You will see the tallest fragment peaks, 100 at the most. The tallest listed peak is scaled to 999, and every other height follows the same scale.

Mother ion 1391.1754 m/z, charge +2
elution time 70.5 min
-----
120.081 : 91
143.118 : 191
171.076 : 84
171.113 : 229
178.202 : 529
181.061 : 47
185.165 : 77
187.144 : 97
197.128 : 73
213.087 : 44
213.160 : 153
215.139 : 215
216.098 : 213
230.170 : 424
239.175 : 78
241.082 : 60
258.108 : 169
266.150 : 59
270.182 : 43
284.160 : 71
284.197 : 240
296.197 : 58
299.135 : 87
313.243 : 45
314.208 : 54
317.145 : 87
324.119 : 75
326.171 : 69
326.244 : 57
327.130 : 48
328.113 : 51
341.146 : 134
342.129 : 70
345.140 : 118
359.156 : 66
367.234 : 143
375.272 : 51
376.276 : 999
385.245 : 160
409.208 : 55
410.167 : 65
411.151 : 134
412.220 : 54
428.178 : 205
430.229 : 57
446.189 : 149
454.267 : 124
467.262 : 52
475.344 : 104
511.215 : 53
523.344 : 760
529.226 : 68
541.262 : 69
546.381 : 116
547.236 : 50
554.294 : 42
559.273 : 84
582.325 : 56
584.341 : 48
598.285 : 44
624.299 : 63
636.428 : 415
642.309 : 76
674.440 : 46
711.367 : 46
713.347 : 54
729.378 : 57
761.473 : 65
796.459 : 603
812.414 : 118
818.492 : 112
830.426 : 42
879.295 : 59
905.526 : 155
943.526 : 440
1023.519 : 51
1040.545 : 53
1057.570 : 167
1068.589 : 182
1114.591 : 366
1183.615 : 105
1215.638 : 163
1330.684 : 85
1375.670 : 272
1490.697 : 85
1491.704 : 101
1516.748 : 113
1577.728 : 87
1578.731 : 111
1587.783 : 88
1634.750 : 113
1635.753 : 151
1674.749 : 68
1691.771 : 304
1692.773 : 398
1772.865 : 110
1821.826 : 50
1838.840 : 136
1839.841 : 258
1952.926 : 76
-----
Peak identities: [(376.276, "y1 +K[TMT6plex]"), (523.344, "y2 +F"), (636.428, "y3 +L"), (796.459, "y4 +C[Carbamidomethyl]"), (1057.570, "y6 +NF"), (1114.591, "y7 +G"), (1215.638, "y8 +T"), (1375.670, "y9 +C[Carbamidomethyl]"), (1490.697, "y10 +D"), (1577.728, "y11 +S"), (1634.750, "y12 +G"), (1691.771, "y13 +G"), (171.113, "b2 +AV"), (284.197, "b3 +L"), (385.245, "b4 +T"), (729.378, "b7 +SQE"), (830.426, "b8 +T"), (1040.545, "y6-NH3"), (1674.749, "y13-NH3"), (367.234, "b4-H2O"), (454.267, "b5-H2O"), (582.325, "b6-H2O"), (711.367, "b7-H2O"), (812.414, "b8-H2O"), (143.118, "a2"), (185.165, "int VL-CO"), (187.144, "int LT-CO"), (197.128, "int LT-H2O"), (213.160, "int VL"), (215.139, "int LT"), (216.098, "int SQ"), (258.108, "int QE"), (296.197, "int VLT-H2O"), (299.135, "int TSQ-H2O"), (314.208, "int VLT"), (317.145, "int TSQ"), (327.130, "int SQE-H2O"), (341.146, "int QET-H2O"), (345.140, "int SQE"), (359.156, "int QET"), (430.229, "int LTSQ"), (446.189, "int TSQE"), (120.081, "immonium F"), (230.170, "whole tag"), (1491.704, "y10 isotope"), (1578.731, "y11 isotope"), (1635.753, "y12 isotope"), (1692.773, "y13 isotope")]
ID: AVLTSQETLFGGSDC[Carbamidomethyl]TGNFC[Carbamidomethyl]LFK[TMT6plex]
Chance of being right: 0.99
Other possibilities: none
Share of listed intensity explained: 64%
Bond coverage: 17 of 22
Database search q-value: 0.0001
Measured neutral mass: 2780.336 Da
Order not fixed by the main ion series: A1-V2, S5-E7, L9-F10, N18-F19

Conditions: Sample from Mus musculus. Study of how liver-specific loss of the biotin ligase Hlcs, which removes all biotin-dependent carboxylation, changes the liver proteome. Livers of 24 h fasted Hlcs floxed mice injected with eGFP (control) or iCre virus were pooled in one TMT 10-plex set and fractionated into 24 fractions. The sample: run type: fraction series; material: liver; genotype: Hlcs floxed; time: 24 h fasted; tmt mix: eGFP-injected control and iCre-injected Hlcs liver knockout; fraction: 6. The proteins underwent trypsin digestion. Spectra were recorded on Orbitrap Fusion Lumos using HCD fragmentation.